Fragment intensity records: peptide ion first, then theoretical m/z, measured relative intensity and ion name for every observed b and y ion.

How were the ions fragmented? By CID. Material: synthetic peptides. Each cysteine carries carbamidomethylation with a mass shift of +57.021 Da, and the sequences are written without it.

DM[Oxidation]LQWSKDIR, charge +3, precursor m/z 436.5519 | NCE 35
175.119 20 y(1)+
263.070 230 b(2)+
266.166 20 y(4)++
288.203 539 y(2)+
309.682 60 y(5)++
376.154 70 b(3)+
402.722 160 y(6)++
403.230 480 y(3)+
453.213 20 b(7)++
466.751 410 y(7)++
504.212 40 b(4)+
510.726 230 b(8)++
523.293 999 y(8)++
531.325 20 y(4)+
596.811 60 y(9)++
618.357 10 y(5)+
690.292 10 b(5)+
777.324 10 b(6)+
804.436 10 y(6)+

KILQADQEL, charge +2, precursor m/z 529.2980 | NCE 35
242.186 70 b(2)+
261.145 90 y(2)+
355.270 529 b(3)+
389.203 150 y(3)+
399.229 40 b(7)++
463.751 999 b(8)++
483.329 440 b(4)+
504.230 240 y(4)+
554.366 450 b(5)+
575.267 330 y(5)+
669.393 320 b(6)+
703.326 599 y(6)+
797.452 460 b(7)+
816.410 190 y(7)+
926.494 769 b(8)+
929.494 40 y(8)+

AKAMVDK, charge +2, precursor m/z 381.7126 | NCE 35
147.113 60 y(1)+
200.139 180 b(2)+
201.612 20 b(4)++
262.140 40 y(2)+
271.176 30 b(3)+
346.194 150 y(6)++
361.208 40 y(3)+
402.217 20 b(4)+
492.249 100 y(4)+
501.285 30 b(5)+
563.286 999 y(5)+
616.312 130 b(6)+

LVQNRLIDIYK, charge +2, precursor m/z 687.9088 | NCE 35
310.176 180 y(2)+
423.260 410 y(3)+
476.782 80 b(8)++
533.324 20 b(9)++
538.287 130 y(4)+
581.833 90 y(9)++
611.362 40 b(5)+
614.856 10 b(10)++
631.367 30 y(10)++
651.371 30 y(5)+
724.446 50 b(6)+
764.455 20 y(6)+
837.531 170 b(7)+
952.557 999 b(8)+
1034.599 30 y(8)+
1065.641 480 b(9)+
1162.658 30 y(9)+
1228.705 250 b(10)+

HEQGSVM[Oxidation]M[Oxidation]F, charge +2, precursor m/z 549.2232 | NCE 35
166.086 50 y(1)+
267.109 80 b(2)+
313.122 519 y(2)+
393.166 280 b(7)++
395.167 70 b(3)+
452.189 80 b(4)+
460.157 549 y(3)+
466.684 999 b(8)++
539.221 110 b(5)+
559.225 80 y(4)+
638.289 430 b(6)+
646.258 50 y(5)+
703.279 80 y(6)+
785.325 739 b(7)+
831.338 30 y(7)+
932.360 190 b(8)+

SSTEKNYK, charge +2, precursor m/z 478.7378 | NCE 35
147.113 214 y(1)+
175.071 171 b(2)+
276.661 29 y(4)++
310.176 257 y(2)+
341.182 29 y(5)++
391.706 999 y(6)++
405.162 143 b(4)+
405.685 114 b(7)++
424.219 285 y(3)+
435.222 542 y(7)++
533.257 185 b(5)+
552.314 342 y(4)+
647.299 200 b(6)+
681.357 742 y(5)+
782.404 571 y(6)+
810.363 314 b(7)+

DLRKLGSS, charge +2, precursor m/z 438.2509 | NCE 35
324.195 20 y(6)++
342.214 10 b(6)++
363.187 50 y(4)+
380.737 999 y(7)++
385.730 60 b(7)++
491.282 10 y(5)+
513.314 20 b(4)+
626.398 20 b(5)+
647.383 10 y(6)+
683.420 20 b(6)+

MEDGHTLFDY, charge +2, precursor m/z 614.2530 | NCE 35
182.081 110 y(1)+
261.090 120 b(2)+
297.108 310 y(2)+
376.117 40 b(3)+
392.668 10 b(7)++
426.698 20 y(7)++
433.139 30 b(4)+
444.177 130 y(3)+
466.203 40 b(8)++
523.716 999 b(9)++
548.733 20 y(9)++
557.261 50 y(4)+
570.198 70 b(5)+
658.308 30 y(5)+
671.245 60 b(6)+
784.329 260 b(7)+
795.367 10 y(6)+
852.389 50 y(7)+
931.398 500 b(8)+
967.416 180 y(8)+
1046.425 470 b(9)+
1096.458 50 y(9)+

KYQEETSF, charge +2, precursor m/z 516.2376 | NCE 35
166.086 380 y(1)+
253.118 370 y(2)+
292.166 70 b(2)+
354.166 240 y(3)+
390.182 10 b(6)++
420.224 270 b(3)+
433.698 80 b(7)++
483.209 120 y(4)+
549.267 150 b(4)+
612.251 250 y(5)+
678.309 380 b(5)+
740.310 50 y(6)+
779.357 539 b(6)+
866.389 999 b(7)+

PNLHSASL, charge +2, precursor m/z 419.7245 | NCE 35
132.102 140 y(1)+
212.103 160 b(2)+
219.134 829 y(2)+
275.143 70 b(5)++
290.171 60 y(3)+
310.661 200 b(6)++
314.177 80 y(6)++
325.187 110 b(3)+
354.177 999 b(7)++
377.203 240 y(4)+
462.246 599 b(4)+
514.262 140 y(5)+
549.278 200 b(5)+
620.315 649 b(6)+
627.346 210 y(6)+
707.347 440 b(7)+
741.389 160 y(7)+

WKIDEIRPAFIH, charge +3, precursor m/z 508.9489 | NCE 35
156.077 60 y(1)+
315.182 40 b(2)+
427.256 420 y(7)++
428.266 70 b(3)+
471.264 60 b(7)++
487.266 50 y(4)+
491.777 160 y(8)++
543.293 30 b(4)+
549.291 150 y(9)++
584.319 40 y(5)+
605.833 999 y(10)++
628.843 80 b(10)++
669.880 210 y(11)++
672.335 120 b(5)+
685.385 290 b(11)++

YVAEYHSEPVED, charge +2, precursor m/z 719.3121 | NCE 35
263.087 140 y(2)+
334.176 50 b(3)+
362.156 20 y(3)+
459.209 480 y(4)+
463.219 30 b(4)+
488.206 10 y(8)++
490.211 10 b(8)++
538.738 70 b(9)++
588.251 290 y(5)+
626.282 120 b(5)+
637.780 40 y(11)++
652.793 999 b(11)++
675.283 310 y(6)+
763.341 50 b(6)+
812.342 20 y(7)+
850.373 10 b(7)+
975.405 90 y(8)+
979.416 699 b(8)+
1076.468 30 b(9)+
1104.448 50 y(9)+
1175.485 909 y(10)+

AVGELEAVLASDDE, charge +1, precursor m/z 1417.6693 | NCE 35
465.146 10 y(4)+
470.261 20 b(5)+
536.183 20 y(5)+
599.304 160 b(6)+
649.268 70 y(6)+
670.341 330 b(7)+
748.336 80 y(7)+
769.409 749 b(8)+
819.373 110 y(8)+
882.493 819 b(9)+
948.416 40 y(9)+
953.530 999 b(10)+
1040.562 280 b(11)+
1061.500 60 y(10)+
1155.589 310 b(12)+
1190.542 10 y(11)+
1247.564 100 y(12)+
1270.616 440 b(13)+

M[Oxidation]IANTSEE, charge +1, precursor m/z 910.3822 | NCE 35
332.164 239 b(3)+
364.135 456 y(3)+
446.207 478 b(4)+
465.183 130 y(4)+
547.254 630 b(5)+
579.226 521 y(5)+
634.286 391 b(6)+
650.263 999 y(6)+
763.329 999 b(7)+